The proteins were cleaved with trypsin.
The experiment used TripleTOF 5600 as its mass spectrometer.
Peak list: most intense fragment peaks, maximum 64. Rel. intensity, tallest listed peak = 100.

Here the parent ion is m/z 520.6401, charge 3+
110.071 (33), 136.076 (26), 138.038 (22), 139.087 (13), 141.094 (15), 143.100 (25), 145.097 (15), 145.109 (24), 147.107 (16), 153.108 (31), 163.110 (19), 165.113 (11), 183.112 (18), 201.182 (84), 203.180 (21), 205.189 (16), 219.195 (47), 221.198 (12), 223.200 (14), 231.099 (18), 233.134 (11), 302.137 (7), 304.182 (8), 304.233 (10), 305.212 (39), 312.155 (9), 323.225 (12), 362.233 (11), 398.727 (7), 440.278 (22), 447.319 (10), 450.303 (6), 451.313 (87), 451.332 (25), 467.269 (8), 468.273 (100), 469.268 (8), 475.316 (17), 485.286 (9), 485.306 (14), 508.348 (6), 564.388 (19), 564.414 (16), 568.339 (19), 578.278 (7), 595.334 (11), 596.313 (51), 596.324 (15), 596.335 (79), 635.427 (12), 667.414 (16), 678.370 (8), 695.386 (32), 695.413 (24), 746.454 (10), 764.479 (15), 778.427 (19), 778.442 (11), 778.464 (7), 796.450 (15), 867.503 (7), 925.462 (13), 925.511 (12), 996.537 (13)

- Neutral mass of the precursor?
  1558.898 Da, calculated as (m/z − 1.00728) × 3.

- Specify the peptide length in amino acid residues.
  8 residues long.

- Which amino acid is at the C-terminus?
  Lysine, i.e. K.

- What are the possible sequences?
  (+304.21)-YQVTEALK(+304.21) [high, 99%]

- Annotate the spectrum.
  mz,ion
451.313,y1
564.414,y2
635.427,y3
764.479,y4
468.273,b1
596.335,b2
695.413,b3
796.450,b4
925.511,b5
996.537,b6
746.454,y4-H2O
678.370,b3-NH3
778.442,b4-H2O
440.278,a1
568.339,a2
667.414,a3
302.137,internal-TEA
136.076,immonium Y
305.212,intact tag

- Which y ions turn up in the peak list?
  y1, y2, y3 and y4.

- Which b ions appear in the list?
  b1, b2, b3, b4, b5 and b6.

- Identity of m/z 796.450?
  m/z 796.450 represents b4, namely the first 4 residues (YQVT), charge 1+.

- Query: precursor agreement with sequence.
  Calculation gives m/z 520.6466, hence an error of -12.5 ppm.